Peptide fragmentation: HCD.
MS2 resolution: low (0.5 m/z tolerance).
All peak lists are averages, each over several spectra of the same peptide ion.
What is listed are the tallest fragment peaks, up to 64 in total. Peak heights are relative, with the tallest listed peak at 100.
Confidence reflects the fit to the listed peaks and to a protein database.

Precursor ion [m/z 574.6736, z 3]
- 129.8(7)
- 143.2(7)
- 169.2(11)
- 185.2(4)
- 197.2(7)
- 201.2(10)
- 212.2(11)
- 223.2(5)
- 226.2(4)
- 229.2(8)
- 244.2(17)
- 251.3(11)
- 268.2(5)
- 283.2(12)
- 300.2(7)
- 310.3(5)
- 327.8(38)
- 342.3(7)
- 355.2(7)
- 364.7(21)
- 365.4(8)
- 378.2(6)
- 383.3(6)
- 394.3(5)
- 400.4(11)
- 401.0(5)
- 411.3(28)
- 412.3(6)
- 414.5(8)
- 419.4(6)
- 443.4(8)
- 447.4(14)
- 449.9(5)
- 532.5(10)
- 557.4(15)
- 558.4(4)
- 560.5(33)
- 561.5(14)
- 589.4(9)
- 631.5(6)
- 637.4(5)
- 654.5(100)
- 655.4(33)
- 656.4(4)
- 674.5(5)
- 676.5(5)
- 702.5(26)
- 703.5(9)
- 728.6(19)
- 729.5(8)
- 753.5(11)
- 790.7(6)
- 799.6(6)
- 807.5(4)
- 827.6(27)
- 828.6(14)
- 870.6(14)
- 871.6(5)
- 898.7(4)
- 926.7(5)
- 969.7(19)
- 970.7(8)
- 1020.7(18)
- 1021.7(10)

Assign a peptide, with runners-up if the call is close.
AAPVLHLPAVVPNAQPK
P(correct): 99%
Alternative assignments: none

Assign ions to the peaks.
143.2 is b2 | 212.2 is a3 | 226.2 is y2-H2O | 244.2 is y2 | 327.8 is y6(2+) | 400.4 is b8(2+) | 443.4 is y4 | 557.4 is y5 | 558.4 is y5 M+1 | 589.4 is b6 | 631.5 is b13-H2O(2+) | 637.4 is y6-NH3 | 654.5 is y6 | 655.4 is y6 M+1 | 674.5 is a7 | 702.5 is b7 | 703.5 is b7 M+1 | 753.5 is y7 | 790.7 is y15(2+) | 799.6 is b8 | 870.6 is b9 | 871.6 is b9 M+1 | 969.7 is b10 | 970.7 is b10 M+1 | 1020.7 is y10 | 1021.7 is y10 M+1

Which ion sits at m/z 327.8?
m/z 327.8 corresponds to y6(2+), i.e. the last 6 residues (PNAQPK), charge 2+.

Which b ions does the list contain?
b2, b6, b7, b8, b9 and b10.

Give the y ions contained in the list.
y2, y4, y5, y6, y7, y10 and y15.

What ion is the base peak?
m/z 654.5 represents y6, namely the last 6 residues (PNAQPK), charge 1+.